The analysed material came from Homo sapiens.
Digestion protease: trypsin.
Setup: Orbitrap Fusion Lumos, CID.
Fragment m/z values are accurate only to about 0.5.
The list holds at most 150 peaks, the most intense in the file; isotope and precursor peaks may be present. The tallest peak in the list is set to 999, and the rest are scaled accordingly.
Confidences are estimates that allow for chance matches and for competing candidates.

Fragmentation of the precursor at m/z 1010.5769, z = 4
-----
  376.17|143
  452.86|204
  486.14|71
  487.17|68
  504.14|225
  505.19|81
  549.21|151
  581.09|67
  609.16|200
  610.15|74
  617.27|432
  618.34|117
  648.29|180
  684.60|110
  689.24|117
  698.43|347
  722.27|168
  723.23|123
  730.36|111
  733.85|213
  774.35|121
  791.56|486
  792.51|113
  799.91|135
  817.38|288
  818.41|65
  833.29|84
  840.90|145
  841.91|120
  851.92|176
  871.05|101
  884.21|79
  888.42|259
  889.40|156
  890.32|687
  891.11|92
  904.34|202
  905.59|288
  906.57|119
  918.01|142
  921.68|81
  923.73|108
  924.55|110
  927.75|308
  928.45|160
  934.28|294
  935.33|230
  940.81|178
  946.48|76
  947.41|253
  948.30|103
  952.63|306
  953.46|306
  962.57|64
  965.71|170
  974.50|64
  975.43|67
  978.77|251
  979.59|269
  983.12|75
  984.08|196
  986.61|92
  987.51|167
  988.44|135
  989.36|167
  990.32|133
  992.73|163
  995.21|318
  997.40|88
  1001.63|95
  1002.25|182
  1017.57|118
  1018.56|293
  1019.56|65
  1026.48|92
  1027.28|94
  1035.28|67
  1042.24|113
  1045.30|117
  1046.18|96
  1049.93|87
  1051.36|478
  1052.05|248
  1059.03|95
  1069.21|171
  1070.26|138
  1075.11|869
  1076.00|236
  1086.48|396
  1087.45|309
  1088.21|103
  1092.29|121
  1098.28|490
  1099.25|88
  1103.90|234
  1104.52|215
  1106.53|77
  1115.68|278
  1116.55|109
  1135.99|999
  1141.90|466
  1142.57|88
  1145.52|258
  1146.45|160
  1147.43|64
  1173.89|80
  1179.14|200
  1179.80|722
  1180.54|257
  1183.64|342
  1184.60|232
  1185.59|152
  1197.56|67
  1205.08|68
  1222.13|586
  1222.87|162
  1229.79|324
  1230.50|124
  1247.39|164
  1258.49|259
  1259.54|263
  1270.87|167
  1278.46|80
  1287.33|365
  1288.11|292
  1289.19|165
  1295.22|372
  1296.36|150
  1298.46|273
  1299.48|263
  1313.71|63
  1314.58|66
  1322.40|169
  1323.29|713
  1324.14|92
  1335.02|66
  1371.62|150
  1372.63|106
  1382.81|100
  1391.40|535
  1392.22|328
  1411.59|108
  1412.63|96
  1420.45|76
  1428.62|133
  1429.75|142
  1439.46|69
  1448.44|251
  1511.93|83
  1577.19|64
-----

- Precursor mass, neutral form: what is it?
  The m/z less the proton mass (1.00728), all multiplied by 4, is 4038.278 Da.

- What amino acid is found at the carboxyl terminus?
  Lysine, written K.

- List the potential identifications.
  (+229.16)-GYVVGQALQLHADVENQSGK(+229.16)DTSPVVASLLQK(+229.16) (0.90)

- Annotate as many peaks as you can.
  y(1) at 376.17, y(2)-H2O at 486.14, y(2) at 504.14, y(2) isotope at 505.19, b(3) at 549.21, y(3) at 617.27, y(3) isotope at 618.34, b(4) at 648.29, b(11)++ at 698.43, y(4) at 730.36, b(12)++ at 733.85, b(13)++ at 791.56, y(5) at 817.38, y(5) isotope at 818.41, b(6) at 833.29, b(14)++ at 840.90, y(6) at 888.42, y(6) isotope at 889.40, b(21)+++ at 890.32, b(7) at 904.34, b(15)++ at 905.59, y(22)+++ at 927.75, b(16)++ at 962.57, y(7) at 987.51, b(8) or b(17)-H2O++ at 1017.57, b(17)++ at 1026.48, b(26)+++ at 1051.36, b(27)+++ at 1075.11, y(8) at 1086.48, y(8) isotope at 1087.45, b(19)++ at 1098.28, y(17)++ at 1115.68, b(29)+++ at 1141.90, b(9) at 1145.52, b(9) isotope at 1146.45, y(9) at 1183.64, y(9) isotope at 1184.60, y(30)+++ at 1197.56, b(31)+++ at 1222.13, y(19)++ at 1229.79, b(10) at 1258.49, y(10) at 1270.87, y(20)++ at 1287.33, y(21)-H2O++ at 1313.71, y(11) at 1371.62, y(11) isotope at 1372.63, y(22)++ at 1391.40, b(23)++ at 1428.62, y(24)++ at 1511.93

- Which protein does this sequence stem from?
  Arrestin domain-containing protein 1 (ARRDC1, Q8N5I2), residues 176 to 207.